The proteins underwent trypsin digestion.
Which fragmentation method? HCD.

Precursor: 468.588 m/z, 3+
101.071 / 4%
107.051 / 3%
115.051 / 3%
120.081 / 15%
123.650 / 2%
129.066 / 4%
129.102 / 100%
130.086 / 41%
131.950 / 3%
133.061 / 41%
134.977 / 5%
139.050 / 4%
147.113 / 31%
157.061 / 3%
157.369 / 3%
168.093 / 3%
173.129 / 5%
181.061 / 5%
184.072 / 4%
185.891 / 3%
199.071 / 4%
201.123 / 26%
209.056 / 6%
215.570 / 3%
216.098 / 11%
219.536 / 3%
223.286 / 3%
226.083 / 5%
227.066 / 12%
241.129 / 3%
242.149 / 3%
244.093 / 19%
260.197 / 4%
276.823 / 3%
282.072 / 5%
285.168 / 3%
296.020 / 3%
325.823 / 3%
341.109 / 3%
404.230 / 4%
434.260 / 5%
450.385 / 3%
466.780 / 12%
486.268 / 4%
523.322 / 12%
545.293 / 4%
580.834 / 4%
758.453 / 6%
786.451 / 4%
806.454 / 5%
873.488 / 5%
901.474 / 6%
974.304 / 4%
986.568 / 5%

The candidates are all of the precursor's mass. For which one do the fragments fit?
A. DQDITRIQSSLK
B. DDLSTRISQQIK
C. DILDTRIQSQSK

Option A: DQDITRIQSSLK.

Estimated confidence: 99%
Peaks accounted for: Q immonium 101.071 | y1-H2O 129.102 | y1-NH3 130.086 | y1 147.113 | a2 216.098 | b2-H2O 226.083 | b2-NH3 227.066 | b2 244.093 | y2 260.197 | b3-H2O 341.109 | y4 434.260 | y8²⁺ 466.780 | DITR internal 486.268 | y9²⁺ 523.322 | y5-NH3 545.293 | y10²⁺ 580.834